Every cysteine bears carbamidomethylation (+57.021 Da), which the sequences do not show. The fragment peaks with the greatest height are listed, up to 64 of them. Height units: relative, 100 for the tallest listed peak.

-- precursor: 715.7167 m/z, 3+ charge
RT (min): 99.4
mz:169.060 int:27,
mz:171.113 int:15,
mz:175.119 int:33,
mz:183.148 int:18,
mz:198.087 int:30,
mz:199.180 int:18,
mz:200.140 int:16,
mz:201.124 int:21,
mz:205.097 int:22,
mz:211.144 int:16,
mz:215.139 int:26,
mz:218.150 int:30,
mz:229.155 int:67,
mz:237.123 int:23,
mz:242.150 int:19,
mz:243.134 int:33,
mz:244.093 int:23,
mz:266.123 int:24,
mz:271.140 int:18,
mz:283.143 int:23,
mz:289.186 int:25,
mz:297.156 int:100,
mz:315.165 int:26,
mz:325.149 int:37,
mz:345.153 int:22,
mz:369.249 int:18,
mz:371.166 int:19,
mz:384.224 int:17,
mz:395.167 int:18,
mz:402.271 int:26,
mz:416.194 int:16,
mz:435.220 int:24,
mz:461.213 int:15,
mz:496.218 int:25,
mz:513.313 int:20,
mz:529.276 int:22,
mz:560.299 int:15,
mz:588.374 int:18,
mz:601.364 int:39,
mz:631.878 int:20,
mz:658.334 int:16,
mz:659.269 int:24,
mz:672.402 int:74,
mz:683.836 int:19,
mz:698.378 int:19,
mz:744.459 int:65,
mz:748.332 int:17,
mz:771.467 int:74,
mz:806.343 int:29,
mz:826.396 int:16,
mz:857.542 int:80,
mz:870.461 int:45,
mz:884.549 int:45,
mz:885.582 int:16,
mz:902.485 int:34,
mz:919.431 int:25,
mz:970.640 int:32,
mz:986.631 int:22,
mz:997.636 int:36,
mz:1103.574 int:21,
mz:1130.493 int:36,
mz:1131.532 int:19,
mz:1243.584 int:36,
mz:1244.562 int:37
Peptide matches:
#1 EGGVFYTEHQLIVAAQLAAK	99%
Mods: none
Calculated mass: 2144.1266 Da
Error: +0.8 ppm
Share of listed intensity explained: 36%
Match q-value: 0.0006
Precursor neutral mass: 2144.128 Da
Residues whose order the peaks leave open: E1-G3, V4-E8, H9-Q10, A15-Q16, A19-K20
Matched peaks:
mz:169.060 int:27 = b2-H2O,
mz:171.113 int:15 = n/a,
mz:175.119 int:33 = n/a,
mz:183.148 int:18 = n/a,
mz:198.087 int:30 = n/a,
mz:199.180 int:18 = n/a,
mz:200.140 int:16 = y2-H2O,
mz:201.124 int:21 = y2-NH3,
mz:205.097 int:22 = n/a,
mz:211.144 int:16 = n/a,
mz:215.139 int:26 = n/a,
mz:218.150 int:30 = y2,
mz:229.155 int:67 = n/a,
mz:237.123 int:23 = n/a,
mz:242.150 int:19 = int. VAA,
mz:243.134 int:33 = n/a,
mz:244.093 int:23 = b3,
mz:266.123 int:24 = n/a,
mz:271.140 int:18 = int. AAQ,
mz:283.143 int:23 = n/a,
mz:289.186 int:25 = y3,
mz:297.156 int:100 = n/a,
mz:315.165 int:26 = n/a,
mz:325.149 int:37 = b4-H2O,
mz:345.153 int:22 = n/a,
mz:369.249 int:18 = n/a,
mz:371.166 int:19 = n/a,
mz:384.224 int:17 = int. AAQL,
mz:395.167 int:18 = int. EHQ,
mz:402.271 int:26 = y4,
mz:416.194 int:16 = n/a,
mz:435.220 int:24 = n/a,
mz:461.213 int:15 = n/a,
mz:496.218 int:25 = n/a,
mz:513.313 int:20 = n/a,
mz:529.276 int:22 = n/a,
mz:560.299 int:15 = n/a,
mz:588.374 int:18 = n/a,
mz:601.364 int:39 = y6,
mz:631.878 int:20 = y12++,
mz:658.334 int:16 = n/a,
mz:659.269 int:24 = n/a,
mz:672.402 int:74 = y7,
mz:683.836 int:19 = n/a,
mz:698.378 int:19 = n/a,
mz:744.459 int:65 = n/a,
mz:748.332 int:17 = n/a,
mz:771.467 int:74 = y8,
mz:806.343 int:29 = n/a,
mz:826.396 int:16 = n/a,
mz:857.542 int:80 = n/a,
mz:870.461 int:45 = n/a,
mz:884.549 int:45 = y9,
mz:885.582 int:16 = n/a,
mz:902.485 int:34 = n/a,
mz:919.431 int:25 = n/a,
mz:970.640 int:32 = n/a,
mz:986.631 int:22 = n/a,
mz:997.636 int:36 = y10,
mz:1103.574 int:21 = n/a,
mz:1130.493 int:36 = b10-H2O,
mz:1131.532 int:19 = n/a,
mz:1243.584 int:36 = b11-H2O,
mz:1244.562 int:37 = b11-NH3

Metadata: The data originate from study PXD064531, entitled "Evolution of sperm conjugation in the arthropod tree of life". The protease used was trypsin. Instrument | Orbitrap Fusion Lumos.